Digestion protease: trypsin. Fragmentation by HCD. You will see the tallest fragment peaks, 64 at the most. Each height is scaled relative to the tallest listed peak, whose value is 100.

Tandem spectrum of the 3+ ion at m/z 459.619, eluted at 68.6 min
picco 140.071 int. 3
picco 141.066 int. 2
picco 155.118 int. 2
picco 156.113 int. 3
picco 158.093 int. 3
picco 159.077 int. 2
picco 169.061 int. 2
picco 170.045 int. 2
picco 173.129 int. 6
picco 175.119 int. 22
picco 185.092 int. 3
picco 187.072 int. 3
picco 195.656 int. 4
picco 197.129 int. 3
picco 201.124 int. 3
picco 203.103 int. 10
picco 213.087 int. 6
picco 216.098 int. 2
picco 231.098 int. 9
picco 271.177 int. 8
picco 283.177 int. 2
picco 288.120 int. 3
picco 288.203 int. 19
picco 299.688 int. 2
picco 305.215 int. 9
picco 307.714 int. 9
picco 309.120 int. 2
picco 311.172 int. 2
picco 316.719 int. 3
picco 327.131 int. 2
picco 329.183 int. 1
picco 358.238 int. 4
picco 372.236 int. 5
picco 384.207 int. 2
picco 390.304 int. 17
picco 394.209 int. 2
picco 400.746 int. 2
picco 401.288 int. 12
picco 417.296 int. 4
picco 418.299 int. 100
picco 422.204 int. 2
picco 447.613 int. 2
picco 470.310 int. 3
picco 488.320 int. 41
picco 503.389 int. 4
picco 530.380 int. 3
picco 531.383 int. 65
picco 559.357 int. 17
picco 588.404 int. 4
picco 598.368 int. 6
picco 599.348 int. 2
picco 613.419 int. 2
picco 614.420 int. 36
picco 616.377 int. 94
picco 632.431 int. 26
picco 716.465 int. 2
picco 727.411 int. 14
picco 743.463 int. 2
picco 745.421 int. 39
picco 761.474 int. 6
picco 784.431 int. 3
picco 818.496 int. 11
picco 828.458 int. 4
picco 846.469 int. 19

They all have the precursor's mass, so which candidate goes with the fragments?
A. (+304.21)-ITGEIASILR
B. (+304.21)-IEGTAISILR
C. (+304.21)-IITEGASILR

Answer: C, (+304.21)-IITEGASILR. b and y ions matched in the spectrum: 7 for A, 5 for B and 13 for C.

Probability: 99%
Peak annotations: AS-H2O internal (141.07); y1-NH3 (158.09); AS internal (159.08); EG-H2O internal (169.06); SI-CO internal (173.13); y1 (175.12); EG internal (187.07); SI internal (201.12); TE-CO internal (203.10); TE-H2O internal (213.09); GAS internal (216.10); TE internal (231.10); y2-NH3 (271.18); TEG internal (288.12); y2 (288.20); y6-H2O(2+) (299.69); tag ion (305.22); GASI internal (329.18); a1 (390.30); y3 (401.29); b1 (418.30); y4-H2O (470.31); y4 (488.32); a2 (503.39); b2 (531.38); y5 (559.36); y6-H2O (598.37); y6-NH3 (599.35); b3-H2O (614.42); y6 (616.38); b3 (632.43); y7-H2O (727.41); b4-H2O (743.46); y7 (745.42); b4 (761.47); b5 (818.50); y8-H2O (828.46); y8 (846.47)